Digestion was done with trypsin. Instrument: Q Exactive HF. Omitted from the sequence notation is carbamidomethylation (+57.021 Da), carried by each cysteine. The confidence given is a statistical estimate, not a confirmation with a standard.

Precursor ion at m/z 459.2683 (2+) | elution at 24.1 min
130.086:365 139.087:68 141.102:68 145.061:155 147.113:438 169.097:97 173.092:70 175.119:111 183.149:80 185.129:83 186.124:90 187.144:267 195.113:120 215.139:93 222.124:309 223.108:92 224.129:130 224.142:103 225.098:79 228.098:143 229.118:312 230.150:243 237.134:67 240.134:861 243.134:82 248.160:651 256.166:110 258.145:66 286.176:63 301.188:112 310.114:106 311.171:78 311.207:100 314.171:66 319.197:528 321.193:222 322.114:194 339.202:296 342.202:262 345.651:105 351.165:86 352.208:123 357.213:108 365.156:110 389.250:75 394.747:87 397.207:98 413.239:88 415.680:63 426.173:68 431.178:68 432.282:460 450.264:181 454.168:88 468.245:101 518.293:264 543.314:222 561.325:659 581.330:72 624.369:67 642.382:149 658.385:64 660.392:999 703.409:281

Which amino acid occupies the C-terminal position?
K = lysine.

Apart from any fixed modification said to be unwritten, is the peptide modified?
No, nothing to report.

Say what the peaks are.
y1 147.11, y2 248.16, y3 319.20, y4 432.28, y5 561.33, y6 660.39, y7²⁺ 394.75, b2 258.15, b3 357.21, y1-NH3 130.09, y3-H2O 301.19, y5-H2O 543.31, y6-H2O 642.38, b2-H2O 240.13, b3-H2O 339.20, b4-H2O 468.25, b5-H2O 581.33, a2 230.15, precursor-H2O²⁺ 450.26, internal AT 173.09, internal LA 185.13, internal EL-CO 215.14, internal VE 229.12, internal EL 243.13, internal LAT 286.18, internal ELA 314.17, internal VEL 342.20, internal VELA 413.24

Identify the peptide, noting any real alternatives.
EKVELATK
Match confidence: 99%
Alternatives: none in contention

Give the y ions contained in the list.
y1, y2, y3, y4, y5, y6 and y7.